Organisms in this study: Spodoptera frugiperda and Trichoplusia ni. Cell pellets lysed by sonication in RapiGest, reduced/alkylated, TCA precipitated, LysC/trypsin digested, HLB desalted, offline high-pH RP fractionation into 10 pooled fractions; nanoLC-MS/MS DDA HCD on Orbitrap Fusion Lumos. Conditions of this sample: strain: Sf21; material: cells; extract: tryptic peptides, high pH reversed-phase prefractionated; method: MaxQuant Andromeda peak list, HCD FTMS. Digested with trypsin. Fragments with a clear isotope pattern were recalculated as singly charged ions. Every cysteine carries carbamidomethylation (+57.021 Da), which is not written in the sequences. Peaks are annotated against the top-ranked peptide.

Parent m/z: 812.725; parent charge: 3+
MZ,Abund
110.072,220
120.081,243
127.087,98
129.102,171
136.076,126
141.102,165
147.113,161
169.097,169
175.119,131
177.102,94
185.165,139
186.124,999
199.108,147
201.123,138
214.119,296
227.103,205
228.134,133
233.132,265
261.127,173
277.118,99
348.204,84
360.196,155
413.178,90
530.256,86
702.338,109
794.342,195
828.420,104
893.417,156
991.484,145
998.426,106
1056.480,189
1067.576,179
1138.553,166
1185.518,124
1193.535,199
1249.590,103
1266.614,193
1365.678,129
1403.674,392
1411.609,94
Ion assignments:
* 147.113 = y(1) +K
* 794.342 = y(7)
* 893.417 = y(8) +V
* 1056.480 = y(9) +Y
* 1193.535 = y(10) +H
* 1403.674 = y(12) +PL
* 702.338 = y(12) 2+
* 214.119 = b(2) +NV
* 129.102 = y(1)-H2O
* 186.124 = a(2)
* 277.118 = internal-FE
* 348.204 = internal-PLH
* 110.072 = H immonium
* 120.081 = F immonium
* 136.076 = Y immonium
First choice: NVGSNTAFEIPLHYVSQCNTGK
Posterior probability: 0.90
Modifications: only the fixed ones | Molecular formula: C105H162N30O35S | Bonds covered: 7 of 21 | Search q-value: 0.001 | Measured neutral mass: 2435.153 Da | Specificity: one end was not made by the enzyme